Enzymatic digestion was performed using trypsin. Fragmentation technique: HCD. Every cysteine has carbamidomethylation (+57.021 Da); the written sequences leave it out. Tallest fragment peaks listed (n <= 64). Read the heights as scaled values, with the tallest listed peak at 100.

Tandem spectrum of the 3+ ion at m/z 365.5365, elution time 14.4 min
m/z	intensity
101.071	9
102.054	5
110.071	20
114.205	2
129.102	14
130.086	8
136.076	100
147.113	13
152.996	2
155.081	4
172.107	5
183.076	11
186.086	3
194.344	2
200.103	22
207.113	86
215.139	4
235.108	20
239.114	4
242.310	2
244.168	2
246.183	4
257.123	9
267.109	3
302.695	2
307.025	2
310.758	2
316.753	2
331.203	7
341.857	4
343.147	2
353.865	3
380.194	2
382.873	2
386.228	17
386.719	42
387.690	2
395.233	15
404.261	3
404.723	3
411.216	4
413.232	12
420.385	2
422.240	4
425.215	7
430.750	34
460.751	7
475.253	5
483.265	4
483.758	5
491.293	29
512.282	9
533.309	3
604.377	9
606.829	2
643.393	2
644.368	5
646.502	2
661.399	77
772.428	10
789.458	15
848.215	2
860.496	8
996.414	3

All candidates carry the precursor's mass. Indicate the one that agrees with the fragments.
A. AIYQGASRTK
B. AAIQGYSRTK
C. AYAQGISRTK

AYAQGISRTK, candidate C. In terms of matched b and y ions, the counts are 4 for A, 4 for B and 13 for C.

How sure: near certain
Peak annotations:
| m/z | ion |
|---|---|
| 101.071 | imm. Q |
| 129.102 | y1-H2O+ |
| 130.086 | y1-NH3+ |
| 136.076 | imm. Y |
| 147.113 | y1+ |
| 172.107 | internal-AQ-CO |
| 186.086 | internal-QG |
| 200.103 | internal-AQ |
| 207.113 | a2+ |
| 235.108 | b2+ |
| 257.123 | internal-AQG |
| 302.695 | y5++ |
| 331.203 | y6++ |
| 341.857 | y9+++ |
| 386.228 | y7-H2O++ |
| 386.719 | y7-NH3++ |
| 395.233 | y7++ |
| 404.261 | y3+ |
| 422.240 | y8-NH3++ |
| 430.750 | y8++ |
| 491.293 | y4+ |
| 512.282 | y9++ |
| 604.377 | y5+ |
| 643.393 | y6-H2O+ |
| 644.368 | y6-NH3+ |
| 661.399 | y6+ |
| 772.428 | y7-NH3+ |
| 789.458 | y7+ |
| 860.496 | y8+ |